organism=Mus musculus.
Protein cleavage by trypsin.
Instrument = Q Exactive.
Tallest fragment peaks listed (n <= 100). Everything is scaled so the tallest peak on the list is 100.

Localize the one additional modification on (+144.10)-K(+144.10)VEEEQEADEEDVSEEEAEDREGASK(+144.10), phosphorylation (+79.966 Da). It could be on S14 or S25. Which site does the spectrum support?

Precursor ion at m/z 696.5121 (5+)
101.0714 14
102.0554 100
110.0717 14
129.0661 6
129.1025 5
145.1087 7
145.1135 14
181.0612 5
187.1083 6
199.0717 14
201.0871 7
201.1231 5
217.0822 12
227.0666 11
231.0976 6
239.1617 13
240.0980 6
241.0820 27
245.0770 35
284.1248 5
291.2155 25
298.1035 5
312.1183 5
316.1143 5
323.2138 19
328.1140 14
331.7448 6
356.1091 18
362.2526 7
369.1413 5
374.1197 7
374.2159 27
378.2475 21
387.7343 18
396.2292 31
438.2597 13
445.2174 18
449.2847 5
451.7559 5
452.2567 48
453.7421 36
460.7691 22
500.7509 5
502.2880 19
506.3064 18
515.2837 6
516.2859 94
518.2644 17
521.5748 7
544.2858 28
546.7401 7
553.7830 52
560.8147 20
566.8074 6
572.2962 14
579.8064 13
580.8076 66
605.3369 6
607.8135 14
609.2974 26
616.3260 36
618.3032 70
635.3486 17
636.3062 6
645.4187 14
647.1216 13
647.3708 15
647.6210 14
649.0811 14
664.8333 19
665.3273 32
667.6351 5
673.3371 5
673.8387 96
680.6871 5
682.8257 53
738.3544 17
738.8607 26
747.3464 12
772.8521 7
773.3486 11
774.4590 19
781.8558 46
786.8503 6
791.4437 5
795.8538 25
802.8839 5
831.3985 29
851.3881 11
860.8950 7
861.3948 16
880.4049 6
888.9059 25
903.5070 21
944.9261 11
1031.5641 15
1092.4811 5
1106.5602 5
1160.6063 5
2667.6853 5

ion(s): y9++ at 553.7830, y10++ at 618.3032 and y11++ at 682.8257 | fits: S14 | does not fit: S25. S14 is the modified position, so the peptide reads (+144.10)-K(+144.10)VEEEQEADEEDVS(+79.97)EEEAEDREGASK(+144.10).

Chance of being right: 99%
Peak assignments: imm(Q) = 101.0714, imm(E) = 102.0554, internal GA = 129.0661, intact tag = 145.1087, internal EA = 201.0871, internal DE-CO = 217.0822, internal DE-H2O = 227.0666, internal DE = 245.0770, y1 = 291.2155, internal EAD-H2O = 298.1035, internal EAD = 316.1143, b3++ = 323.2138, internal DEE-H2O = 356.1091, internal DEE = 374.1197, y2 = 378.2475, b4++ = 387.7343, y6++ = 396.2292, y3 = 449.2847, b5++ = 452.2567, y7++ = 453.7421, y4 = 506.3064, b6++ = 516.2859, y8++ = 518.2644, y9++ = 553.7830, b7-NH3++ = 572.2962, b7++ = 580.8076, b8-NH3++ = 607.8135, y10-H2O++ = 609.2974, b8++ = 616.3260, y10++ = 618.3032, y5 = 635.3486, b3 = 645.4187, b9-H2O++ = 664.8333, b9-NH3++ = 665.3273, b9++ = 673.8387, y11++ = 682.8257, b10++ = 738.3544, b10++ isotope = 738.8607, y12++ = 747.3464, b4 = 774.4590, y13-H3PO4++ = 781.8558, y6 = 791.4437, b11++ = 802.8839, y14-H3PO4++ = 831.3985, b12-H2O++ = 851.3881, y15-H3PO4++ = 888.9059, b5 = 903.5070, b6 = 1031.5641, y9 = 1106.5602, b7 = 1160.6063